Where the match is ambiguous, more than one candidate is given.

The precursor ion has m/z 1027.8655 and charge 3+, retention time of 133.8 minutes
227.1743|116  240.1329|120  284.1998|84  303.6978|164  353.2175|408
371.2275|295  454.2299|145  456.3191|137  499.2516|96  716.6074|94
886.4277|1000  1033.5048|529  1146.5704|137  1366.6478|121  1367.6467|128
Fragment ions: b7+ (886.4277) | b8+ +F (1033.5048) | internal IL (227.1743)
Shortlist:
1. NEQVWKTFTVILEQFHTIFGQEKMK, low

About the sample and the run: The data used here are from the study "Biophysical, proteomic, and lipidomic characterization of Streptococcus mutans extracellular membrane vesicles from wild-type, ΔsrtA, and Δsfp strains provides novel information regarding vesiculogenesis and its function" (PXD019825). Organism of origin: Streptococcus mutans serotype C. Conditions of this sample: material: cytoplasmic membrane; medium: Terleckyj defined medium; genotype: sfp deletion. Enzymatic digestion was performed using trypsin. Instrument for these spectra: Q Exactive HF.